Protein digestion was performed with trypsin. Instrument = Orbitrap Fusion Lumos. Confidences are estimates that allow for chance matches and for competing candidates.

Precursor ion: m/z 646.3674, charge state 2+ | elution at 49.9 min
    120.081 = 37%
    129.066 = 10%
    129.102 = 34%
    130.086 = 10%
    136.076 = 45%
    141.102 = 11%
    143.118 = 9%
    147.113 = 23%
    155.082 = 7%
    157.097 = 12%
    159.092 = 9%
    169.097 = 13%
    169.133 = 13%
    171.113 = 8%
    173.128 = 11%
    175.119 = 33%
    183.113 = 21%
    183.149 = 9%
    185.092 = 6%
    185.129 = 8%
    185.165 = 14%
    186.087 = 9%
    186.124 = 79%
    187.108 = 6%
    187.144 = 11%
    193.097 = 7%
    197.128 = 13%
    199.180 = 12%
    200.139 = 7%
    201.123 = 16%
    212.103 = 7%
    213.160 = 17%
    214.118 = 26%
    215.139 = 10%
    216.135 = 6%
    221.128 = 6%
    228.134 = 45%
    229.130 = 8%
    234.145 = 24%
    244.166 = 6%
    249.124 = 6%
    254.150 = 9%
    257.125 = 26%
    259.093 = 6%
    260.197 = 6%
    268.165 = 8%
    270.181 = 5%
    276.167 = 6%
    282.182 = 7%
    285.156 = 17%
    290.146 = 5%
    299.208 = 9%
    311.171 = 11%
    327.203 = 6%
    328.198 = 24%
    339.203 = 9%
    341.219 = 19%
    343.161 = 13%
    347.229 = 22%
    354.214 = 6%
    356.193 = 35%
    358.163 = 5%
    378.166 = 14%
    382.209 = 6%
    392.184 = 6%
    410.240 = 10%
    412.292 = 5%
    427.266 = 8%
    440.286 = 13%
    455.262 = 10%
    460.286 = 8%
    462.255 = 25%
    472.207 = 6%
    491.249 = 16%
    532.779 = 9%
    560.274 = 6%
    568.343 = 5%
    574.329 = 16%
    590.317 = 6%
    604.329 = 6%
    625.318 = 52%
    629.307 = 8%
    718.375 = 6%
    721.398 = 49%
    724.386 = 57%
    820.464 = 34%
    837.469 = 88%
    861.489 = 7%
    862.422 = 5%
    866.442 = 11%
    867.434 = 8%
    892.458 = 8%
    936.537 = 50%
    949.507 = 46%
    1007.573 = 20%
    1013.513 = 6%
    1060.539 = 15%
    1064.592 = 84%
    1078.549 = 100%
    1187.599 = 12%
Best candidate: GAVGAVLVYDLSK
Est. probability: 99%
Alternative assignments: none found
Modifications: none; Elemental formula: C59H98N14O18; Theoretical neutral mass: 1290.7184 Da; Mass error: +1.5 ppm; Share of listed intensity explained: 43%; Measured neutral mass: 1290.720 Da
Marked peaks:
| m/z | ion |
|---|---|
| 129.066 | b2 |
| 129.102 | y1-H2O |
| 130.086 | y1-NH3 |
| 136.076 | imm Y |
| 147.113 | y1 |
| 200.139 | a3 |
| 216.135 | y2-H2O |
| 228.134 | b3 |
| 234.145 | y2 |
| 285.156 | b4 |
| 327.203 | int(VGAV) |
| 328.198 | a5 |
| 341.219 | int(GAVL) |
| 347.229 | y3 |
| 356.193 | b5 |
| 378.166 | int(VYD) |
| 392.184 | int(YDL) |
| 427.266 | a6 |
| 455.262 | b6 |
| 462.255 | y4 |
| 491.249 | int(LVYD) |
| 568.343 | b7 |
| 625.318 | y5 |
| 724.386 | y6 |
| 837.469 | y7 |
| 936.537 | y8 |
| 1007.573 | y9 |
| 1064.592 | y10 |